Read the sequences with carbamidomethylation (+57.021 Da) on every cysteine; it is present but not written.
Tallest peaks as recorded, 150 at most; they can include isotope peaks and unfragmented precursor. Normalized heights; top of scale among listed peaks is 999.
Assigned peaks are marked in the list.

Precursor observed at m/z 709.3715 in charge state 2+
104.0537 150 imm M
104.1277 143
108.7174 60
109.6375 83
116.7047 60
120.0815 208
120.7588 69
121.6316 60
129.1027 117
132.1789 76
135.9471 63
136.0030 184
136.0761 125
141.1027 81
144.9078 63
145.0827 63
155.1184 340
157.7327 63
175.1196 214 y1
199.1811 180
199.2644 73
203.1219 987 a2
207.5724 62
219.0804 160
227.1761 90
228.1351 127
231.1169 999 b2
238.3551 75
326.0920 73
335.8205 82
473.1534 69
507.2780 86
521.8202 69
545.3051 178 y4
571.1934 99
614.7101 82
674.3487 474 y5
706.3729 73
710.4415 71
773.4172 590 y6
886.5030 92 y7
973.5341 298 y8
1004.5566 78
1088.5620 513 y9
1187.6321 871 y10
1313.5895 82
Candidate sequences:
#1 VMVDSLVEQEIR (very high)
Mods: none | Chemical formula: C60H104N16O21S | Precursor mass error: +0.1 ppm | Matched intensity: 61% | Bond coverage: 8 of 11 | Protein: Nuclear pore complex protein Nup107 (Nup107, Q8BH74) | Protein positions: 456-467 | Taxon: Mus musculus | Stretches of unproven order: V1-M2, Q9-I11

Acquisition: The biological material was derived from Mus musculus. Proteolysis was carried out with trypsin. The instrument used was Q Exactive HF. Where isotope peaks gave a fragment's charge, it was converted to its singly charged m/z.